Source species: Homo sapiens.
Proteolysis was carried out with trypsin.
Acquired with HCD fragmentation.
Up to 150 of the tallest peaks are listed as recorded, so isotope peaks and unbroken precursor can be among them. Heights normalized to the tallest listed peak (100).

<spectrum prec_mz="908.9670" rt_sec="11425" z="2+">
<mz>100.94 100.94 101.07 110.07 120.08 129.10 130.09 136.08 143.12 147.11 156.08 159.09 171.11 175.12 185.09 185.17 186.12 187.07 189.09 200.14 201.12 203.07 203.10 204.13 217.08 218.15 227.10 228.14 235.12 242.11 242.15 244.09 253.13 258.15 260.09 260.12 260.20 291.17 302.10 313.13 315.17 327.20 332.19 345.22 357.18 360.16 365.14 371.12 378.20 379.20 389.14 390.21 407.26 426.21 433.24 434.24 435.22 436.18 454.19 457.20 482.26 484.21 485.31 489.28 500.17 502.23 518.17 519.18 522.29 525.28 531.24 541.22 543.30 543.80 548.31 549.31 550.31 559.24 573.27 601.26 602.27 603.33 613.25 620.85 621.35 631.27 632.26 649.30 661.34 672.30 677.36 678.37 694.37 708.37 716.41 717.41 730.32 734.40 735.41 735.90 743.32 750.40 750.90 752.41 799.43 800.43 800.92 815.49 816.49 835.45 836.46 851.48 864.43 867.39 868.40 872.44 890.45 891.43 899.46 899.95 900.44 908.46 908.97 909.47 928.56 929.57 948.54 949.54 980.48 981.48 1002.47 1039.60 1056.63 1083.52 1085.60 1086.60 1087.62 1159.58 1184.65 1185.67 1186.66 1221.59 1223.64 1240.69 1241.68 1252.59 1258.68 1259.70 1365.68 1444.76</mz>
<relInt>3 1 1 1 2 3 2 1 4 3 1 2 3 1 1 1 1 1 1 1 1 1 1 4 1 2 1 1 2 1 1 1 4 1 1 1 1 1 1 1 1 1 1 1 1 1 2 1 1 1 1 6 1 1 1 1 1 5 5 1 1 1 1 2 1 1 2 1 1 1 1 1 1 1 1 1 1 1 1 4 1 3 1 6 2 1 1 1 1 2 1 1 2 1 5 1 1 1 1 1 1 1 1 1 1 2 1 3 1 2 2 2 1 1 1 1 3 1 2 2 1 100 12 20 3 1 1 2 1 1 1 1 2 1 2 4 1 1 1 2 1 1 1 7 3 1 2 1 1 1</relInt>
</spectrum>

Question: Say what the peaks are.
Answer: 147.11: y1 +K; 204.13: y2 +G; 390.21: y3 +W; 489.28: y4 +V; 603.33: y5 +N; 716.41: y6 +L; 815.49: y7 +V; 928.56: y8 +L; 1056.63: y9 +Q; 1258.68: y10 +W[Oxidation]; 694.37: y11²⁺ +E; 1444.76: y12 +G; 171.11: b2 +GL; 258.15: b3 +S; 559.24: b6 +DGE; 1002.47: b9 +W[Oxidation]QL; 129.10: y1-H2O; 130.09: y1-NH3; 186.12: y2-H2O; 1039.60: y9-NH3; 541.22: b6-H2O; 1083.52: b10-H2O; 143.12: a2; 531.24: a6; 908.97: precursor²⁺; 260.09: internal SDG; 302.10: internal DGE; 327.20: internal VLN; 543.30: internal W[Oxidation]QLV; 573.27: internal EW[Oxidation]QL; 101.07: Imm-Q; 159.09: Imm-W; 717.41: y6 iso1; 816.49: y7 iso1; 909.47: precursor²⁺ iso1; 929.57: y8 iso1

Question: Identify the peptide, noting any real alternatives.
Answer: GLSDGEW[Oxidation]QLVLNVWGK [0.90]

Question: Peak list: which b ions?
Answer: b2, b3, b6 and b9.

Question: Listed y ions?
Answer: y1, y2, y3, y4, y5, y6, y7, y8, y9, y10, y11 and y12.

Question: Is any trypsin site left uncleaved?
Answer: It has none.